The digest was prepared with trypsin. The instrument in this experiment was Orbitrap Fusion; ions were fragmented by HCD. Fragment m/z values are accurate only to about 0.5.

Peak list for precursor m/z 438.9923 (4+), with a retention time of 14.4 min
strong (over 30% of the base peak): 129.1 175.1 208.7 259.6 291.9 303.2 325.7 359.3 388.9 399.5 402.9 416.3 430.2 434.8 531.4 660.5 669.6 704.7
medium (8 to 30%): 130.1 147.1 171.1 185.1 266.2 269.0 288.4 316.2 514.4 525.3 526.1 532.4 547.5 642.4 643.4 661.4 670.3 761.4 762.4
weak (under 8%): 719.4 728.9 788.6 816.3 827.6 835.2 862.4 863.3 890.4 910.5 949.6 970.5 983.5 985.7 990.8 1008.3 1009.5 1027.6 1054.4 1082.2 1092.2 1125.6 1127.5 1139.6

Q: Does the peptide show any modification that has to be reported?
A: None.

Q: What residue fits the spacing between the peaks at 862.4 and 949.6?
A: The step is 87.2; serine (S) has residue mass 87.0 and matches it.

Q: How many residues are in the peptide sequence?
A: Residues: 15.

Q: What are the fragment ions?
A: y1 at 175.1, y2 at 303.2, y3 at 416.3, y3^2+ at 208.7, y4 at 531.4, y4^2+ at 266.2, y6 at 761.4, y7 at 862.4, y7^3+ at 288.4, y8 at 949.6, b7^2+ at 402.9, b7^3+ at 269.0, b10^2+ at 547.5, b12^2+ at 669.6, y5-18 at 642.4, y5-17 at 643.4, a1 at 129.1, y5 or b12-18^2+ at 660.5, precursor-18^4+ at 434.8, y6 M+1 at 762.4, y7 M+1 at 863.3

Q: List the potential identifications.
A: RGRPISHSTTEDLKR
Confidence: near certain
Could also be: -

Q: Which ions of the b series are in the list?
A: b7, b10 and b12.